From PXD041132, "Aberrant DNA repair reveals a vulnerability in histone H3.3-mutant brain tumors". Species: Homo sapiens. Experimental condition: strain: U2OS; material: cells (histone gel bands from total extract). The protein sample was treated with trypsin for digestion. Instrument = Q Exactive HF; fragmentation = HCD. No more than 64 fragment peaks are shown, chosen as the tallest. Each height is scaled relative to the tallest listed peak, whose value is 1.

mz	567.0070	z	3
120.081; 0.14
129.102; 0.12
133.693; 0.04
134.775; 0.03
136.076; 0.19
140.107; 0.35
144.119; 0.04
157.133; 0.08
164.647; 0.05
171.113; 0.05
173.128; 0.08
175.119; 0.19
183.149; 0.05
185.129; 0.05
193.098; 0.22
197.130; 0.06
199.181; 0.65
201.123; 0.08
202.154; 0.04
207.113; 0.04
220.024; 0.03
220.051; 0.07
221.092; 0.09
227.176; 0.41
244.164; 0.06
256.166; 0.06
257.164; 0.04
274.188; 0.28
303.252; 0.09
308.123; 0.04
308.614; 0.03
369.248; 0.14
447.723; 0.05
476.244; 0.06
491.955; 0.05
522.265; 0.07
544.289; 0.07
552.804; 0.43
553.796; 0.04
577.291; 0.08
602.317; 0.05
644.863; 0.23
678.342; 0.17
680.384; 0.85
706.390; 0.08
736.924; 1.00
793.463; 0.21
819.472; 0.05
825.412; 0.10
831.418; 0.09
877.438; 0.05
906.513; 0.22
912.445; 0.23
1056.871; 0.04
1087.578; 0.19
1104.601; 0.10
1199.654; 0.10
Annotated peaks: 736.92 (y12^2), 680.38 (y11^2), 199.18 (a2), 552.80 (y9^2), 227.18 (b2), 274.19 (y2), 644.86 (y10^2), 793.46 (y13^2), 175.12 (y1), 1087.58 (y9-NH3), 369.25 (int(IAK[Propionyl])), 120.08 (immonium F), 1104.60 (y9), 157.13 (int(IA-CO)), 544.29 (y9-NH3^2), 256.17 (int(AK[Propionyl])), 185.13 (int(IA)), 877.44 (y7-NH3), 257.16 (y2-NH3)
Best hit: ILIAK[Propionyl]PIMFRGEVR
ID confidence: 0.90
Modifications: propionylation on K5
Chemical formula: C79H135N21O18S
Source protein: Ras GTPase-activating protein-binding protein 2 (G3BP2, Q9UN86)
Taxon: Homo sapiens
Neutral mass: 1697.999 Da
Order not shown by the fragments: P6-E12